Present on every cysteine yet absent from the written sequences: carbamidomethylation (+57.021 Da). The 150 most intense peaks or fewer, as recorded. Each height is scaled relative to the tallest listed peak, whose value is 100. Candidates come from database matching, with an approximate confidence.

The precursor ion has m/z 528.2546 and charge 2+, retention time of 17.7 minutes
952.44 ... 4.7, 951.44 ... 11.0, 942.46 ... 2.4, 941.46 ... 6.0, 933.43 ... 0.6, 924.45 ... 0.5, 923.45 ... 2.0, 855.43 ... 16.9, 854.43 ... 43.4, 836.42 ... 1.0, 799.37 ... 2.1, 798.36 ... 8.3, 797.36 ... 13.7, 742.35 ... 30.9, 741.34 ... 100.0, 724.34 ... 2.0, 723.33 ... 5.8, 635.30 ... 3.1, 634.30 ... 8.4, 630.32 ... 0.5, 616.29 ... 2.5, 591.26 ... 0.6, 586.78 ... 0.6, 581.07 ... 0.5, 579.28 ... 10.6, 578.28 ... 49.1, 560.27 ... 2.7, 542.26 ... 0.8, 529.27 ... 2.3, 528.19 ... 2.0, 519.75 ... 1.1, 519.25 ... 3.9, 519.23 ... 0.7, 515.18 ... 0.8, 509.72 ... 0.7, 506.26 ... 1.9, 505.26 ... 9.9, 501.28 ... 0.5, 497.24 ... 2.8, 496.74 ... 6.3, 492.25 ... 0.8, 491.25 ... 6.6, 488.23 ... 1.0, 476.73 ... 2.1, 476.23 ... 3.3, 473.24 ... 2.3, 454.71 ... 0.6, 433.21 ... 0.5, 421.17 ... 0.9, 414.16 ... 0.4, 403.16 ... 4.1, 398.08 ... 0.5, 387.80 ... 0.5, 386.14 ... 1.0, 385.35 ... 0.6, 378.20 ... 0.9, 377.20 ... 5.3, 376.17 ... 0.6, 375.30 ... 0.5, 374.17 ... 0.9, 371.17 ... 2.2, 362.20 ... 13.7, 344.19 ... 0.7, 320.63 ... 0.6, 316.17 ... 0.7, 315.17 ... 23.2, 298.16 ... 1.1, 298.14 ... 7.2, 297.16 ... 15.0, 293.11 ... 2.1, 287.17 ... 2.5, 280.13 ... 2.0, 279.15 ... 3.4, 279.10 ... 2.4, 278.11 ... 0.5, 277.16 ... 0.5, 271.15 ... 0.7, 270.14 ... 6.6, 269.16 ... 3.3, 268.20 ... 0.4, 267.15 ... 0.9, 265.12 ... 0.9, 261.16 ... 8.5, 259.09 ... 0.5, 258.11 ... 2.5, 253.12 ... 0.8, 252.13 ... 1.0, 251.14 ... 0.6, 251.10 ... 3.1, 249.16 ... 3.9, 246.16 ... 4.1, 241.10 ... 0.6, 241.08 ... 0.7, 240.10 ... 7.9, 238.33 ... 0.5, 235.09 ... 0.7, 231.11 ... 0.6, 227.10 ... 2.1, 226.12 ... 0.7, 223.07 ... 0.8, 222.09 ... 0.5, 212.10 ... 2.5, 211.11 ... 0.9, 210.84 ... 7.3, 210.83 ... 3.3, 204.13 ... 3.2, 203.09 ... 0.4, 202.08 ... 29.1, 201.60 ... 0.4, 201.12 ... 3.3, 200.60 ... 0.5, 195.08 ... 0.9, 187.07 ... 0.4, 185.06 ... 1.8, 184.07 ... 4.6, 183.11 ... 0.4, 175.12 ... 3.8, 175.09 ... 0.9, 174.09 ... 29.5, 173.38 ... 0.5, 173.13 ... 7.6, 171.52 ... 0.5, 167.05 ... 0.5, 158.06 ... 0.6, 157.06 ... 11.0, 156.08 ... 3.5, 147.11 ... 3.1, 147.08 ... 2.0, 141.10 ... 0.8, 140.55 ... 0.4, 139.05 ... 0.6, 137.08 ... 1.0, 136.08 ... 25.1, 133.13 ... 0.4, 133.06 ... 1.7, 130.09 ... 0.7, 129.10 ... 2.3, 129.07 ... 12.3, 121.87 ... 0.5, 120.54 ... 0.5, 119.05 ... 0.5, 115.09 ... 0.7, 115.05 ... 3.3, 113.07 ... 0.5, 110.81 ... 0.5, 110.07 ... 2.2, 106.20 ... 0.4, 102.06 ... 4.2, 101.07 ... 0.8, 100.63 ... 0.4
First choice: NSLYSETGGK - almost certain, 99%
Theoretical neutral mass: 1054.4931 Da
Error: +1.5 ppm
Intensity explained: 69%
From protein: Protein SCAF11 (SCAF11, Q99590)
Protein positions: 156-165
Taxon: Homo sapiens
Precursor neutral mass: 1054.495 Da
Annotated peaks: y1 +K = 147.11; y2 +G = 204.13; y3 +G = 261.16; y4 +T = 362.20; y5 +E = 491.25; y6 +S = 578.28; y7 +Y = 741.34; y7++ = 371.17; y8 +L = 854.43; y9 +S = 941.46; b2 +NS = 202.08; b3 +L = 315.17; y1-H2O = 129.10; y1-NH3 = 130.09; y4-H2O = 344.19; y5-H2O = 473.24; y6-H2O = 560.27; y7-H2O = 723.33; y8-H2O = 836.42; y9-H2O = 923.45; b2-H2O = 184.07; b2-NH3 = 185.06; b3-H2O = 297.16; b3-NH3 = 298.14; a2 = 174.09; a3 = 287.17; precursor-H2O++ = 519.25; int(GG) = 115.05; int(SL-CO) = 173.13; int(SL-H2O) = 183.11; int(SL) = 201.12; int(LY-CO) = 249.16; int(YS) = 251.10; int(LY) = 277.16; imm(E) = 102.06; imm(Y) = 136.08; imm(Y) iso1 = 137.08; a2 iso1 = 175.09; b2 iso1 = 203.09; b3-H2O iso1 = 298.16; b3 iso1 = 316.17; y5 iso1 = 492.25; y6 iso1 = 579.28; y7-H2O iso1 = 724.34; y7 iso1 = 742.35; y8 iso1 = 855.43; y9-H2O iso1 = 924.45; y9 iso1 = 942.46

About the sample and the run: Derived from Homo sapiens. The sample: strain: U2OS; material: cells; method: Q Exactive HF; fraction: F0. The peptides come from proteins digested with trypsin. Fragmentation | HCD.